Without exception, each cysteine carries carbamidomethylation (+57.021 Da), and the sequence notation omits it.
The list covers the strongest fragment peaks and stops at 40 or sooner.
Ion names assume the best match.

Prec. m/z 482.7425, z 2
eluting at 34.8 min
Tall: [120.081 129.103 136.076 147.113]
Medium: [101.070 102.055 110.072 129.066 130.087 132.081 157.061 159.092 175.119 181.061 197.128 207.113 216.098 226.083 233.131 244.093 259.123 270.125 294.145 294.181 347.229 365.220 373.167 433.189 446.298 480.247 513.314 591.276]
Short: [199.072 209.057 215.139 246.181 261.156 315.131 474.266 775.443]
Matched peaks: 147.113 is y1, 294.181 is y2, 365.220 is y3, 480.247 is y4, 244.093 is b2, 129.103 is y1-H2O, 130.087 is y1-NH3, 591.276 is y5-NH3, 226.083 is b2-H2O, 102.055 is a1, 216.098 is a2, 315.131 is int. QDA, 101.070 is immonium Q, 120.081 is immonium F
Leading candidate: ENLQDAFK (confidence 0.99)
Elemental formula: C42H65N11O15
Monoisotopic mass: 963.4662 Da
Precursor mass error: +4.4 ppm
Intensity explained: 52%
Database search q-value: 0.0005
Source protein: Aminoglycoside phosphotransferase domain-containing protein (TPE_1761, S5ZVD0)
Position in protein: 113-120
Order not fixed by the main ion series: E1-N2, L3-Q4

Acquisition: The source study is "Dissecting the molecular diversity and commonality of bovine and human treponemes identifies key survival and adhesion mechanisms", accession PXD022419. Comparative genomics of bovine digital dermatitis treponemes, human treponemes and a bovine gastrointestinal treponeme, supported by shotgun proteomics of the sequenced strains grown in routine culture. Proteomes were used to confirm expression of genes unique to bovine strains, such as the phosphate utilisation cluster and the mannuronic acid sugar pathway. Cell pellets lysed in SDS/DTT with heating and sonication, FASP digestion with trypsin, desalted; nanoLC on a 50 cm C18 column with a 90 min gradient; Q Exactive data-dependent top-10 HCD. Conditions of this sample: organism: Treponema pedis; material: cell pellet. Digest: trypsin. The data come from Q Exactive.